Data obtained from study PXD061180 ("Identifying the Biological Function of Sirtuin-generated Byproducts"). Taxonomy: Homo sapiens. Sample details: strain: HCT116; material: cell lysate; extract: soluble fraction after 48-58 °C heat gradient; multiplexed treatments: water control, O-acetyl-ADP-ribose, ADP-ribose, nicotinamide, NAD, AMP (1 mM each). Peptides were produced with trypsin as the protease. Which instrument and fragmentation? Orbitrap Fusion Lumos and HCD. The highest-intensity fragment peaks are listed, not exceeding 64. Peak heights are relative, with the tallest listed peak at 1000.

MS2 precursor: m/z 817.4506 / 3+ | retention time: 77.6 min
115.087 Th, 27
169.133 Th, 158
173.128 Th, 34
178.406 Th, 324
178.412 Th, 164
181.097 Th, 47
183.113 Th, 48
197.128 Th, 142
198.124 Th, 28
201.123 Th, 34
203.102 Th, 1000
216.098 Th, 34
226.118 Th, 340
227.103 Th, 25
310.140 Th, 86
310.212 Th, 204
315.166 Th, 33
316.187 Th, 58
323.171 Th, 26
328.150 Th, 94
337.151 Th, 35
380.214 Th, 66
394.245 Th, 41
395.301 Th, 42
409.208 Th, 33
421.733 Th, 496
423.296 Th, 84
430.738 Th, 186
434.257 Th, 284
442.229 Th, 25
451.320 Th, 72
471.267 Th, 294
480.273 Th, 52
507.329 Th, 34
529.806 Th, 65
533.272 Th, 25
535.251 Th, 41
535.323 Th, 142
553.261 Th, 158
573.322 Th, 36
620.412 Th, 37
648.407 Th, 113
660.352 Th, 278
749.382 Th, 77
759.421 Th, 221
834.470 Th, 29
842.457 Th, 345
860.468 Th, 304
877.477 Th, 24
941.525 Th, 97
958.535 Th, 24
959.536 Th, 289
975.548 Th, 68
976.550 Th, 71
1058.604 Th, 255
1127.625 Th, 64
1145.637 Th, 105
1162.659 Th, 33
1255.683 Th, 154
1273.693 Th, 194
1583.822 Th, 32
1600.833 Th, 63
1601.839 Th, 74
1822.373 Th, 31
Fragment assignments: 203.102 y2; 316.187 y3; 434.257 b1; 660.352 b3; 759.421 b4; 860.468 b5; 959.536 b6; 1058.604 b7; 1145.637 b8; 1273.693 b9; 1600.833 b12; 842.457 b5-18; 941.525 b6-18; 1127.625 b8-18; 1255.683 b9-18; 1583.822 b12-17; 169.133 internal PV-28; 173.128 internal VT-28; 183.113 internal VT-18; 197.128 internal PV; 198.124 internal QP-28; 201.123 internal VT; 216.098 internal SQ; 226.118 internal QP; 227.103 internal PE; 310.140 internal PTE-18; 310.212 internal PVL; 315.166 internal VSQ; 323.171 internal PQP; 328.150 internal PTE; 423.296 internal PVLI; 535.323 internal PQPVL; 553.261 internal PTEPQ; 648.407 internal PQPVLI; 1601.839 b12 13C
Candidates:
  [TMTpro]-EPEVTVVSQPTEPQPVLIPS [99%]
Modifications: a TMTpro tag on the N-terminus | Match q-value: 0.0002 | Organism: Homo sapiens